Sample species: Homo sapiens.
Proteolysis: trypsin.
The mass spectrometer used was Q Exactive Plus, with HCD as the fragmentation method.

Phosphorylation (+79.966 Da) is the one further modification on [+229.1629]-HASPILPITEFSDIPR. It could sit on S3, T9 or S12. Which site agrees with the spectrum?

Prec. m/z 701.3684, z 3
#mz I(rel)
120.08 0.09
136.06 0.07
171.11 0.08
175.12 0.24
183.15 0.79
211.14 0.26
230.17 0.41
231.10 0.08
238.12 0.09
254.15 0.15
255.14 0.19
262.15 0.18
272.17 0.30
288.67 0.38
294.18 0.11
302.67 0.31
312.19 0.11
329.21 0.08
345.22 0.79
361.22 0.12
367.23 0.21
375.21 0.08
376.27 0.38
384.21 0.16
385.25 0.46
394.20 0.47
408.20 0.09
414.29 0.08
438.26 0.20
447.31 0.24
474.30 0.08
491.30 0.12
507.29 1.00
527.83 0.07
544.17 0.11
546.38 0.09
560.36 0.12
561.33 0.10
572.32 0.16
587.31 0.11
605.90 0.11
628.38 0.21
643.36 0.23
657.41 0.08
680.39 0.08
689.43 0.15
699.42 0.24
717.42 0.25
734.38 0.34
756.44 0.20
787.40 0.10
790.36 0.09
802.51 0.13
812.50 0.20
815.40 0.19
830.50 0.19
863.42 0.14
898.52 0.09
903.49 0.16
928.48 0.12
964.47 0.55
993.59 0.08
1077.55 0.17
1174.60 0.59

The fragment evidence, b5 at 815.40, y8 at 964.47 and y10 at 1174.60, agrees with S3 but not with T9. On the basis of y6 at 734.38, y8 at 964.47 and y10 at 1174.60, the site that fits is S3, not S12. The peptide is [+229.1629]-HAS[+79.9663]PILPITEFSDIPR, with the modification on S3.

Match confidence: 0.99
Identified fragments:
| m/z | ion |
|---|---|
| 120.08 | imm F |
| 175.12 | y1 |
| 183.15 | int. PI-28 |
| 211.14 | int. PI |
| 230.17 | tag ion |
| 231.10 | int. TE |
| 254.15 | b3-98(2+) |
| 255.14 | y2-17 |
| 272.17 | y2 |
| 294.18 | int. PIT-18 |
| 302.67 | b4-98(2+) |
| 312.19 | int. PIT |
| 367.23 | b1 |
| 385.25 | y3 |
| 408.20 | b5(2+) |
| 438.26 | b2 |
| 507.29 | b3-98 |
| 587.31 | y5 |
| 717.42 | b5-98 |
| 734.38 | y6 |
| 787.40 | a5 |
| 815.40 | b5 |
| 830.50 | b6-98 |
| 863.42 | y7 |
| 928.48 | b6 |
| 964.47 | y8 |
| 1077.55 | y9 |
| 1174.60 | y10 |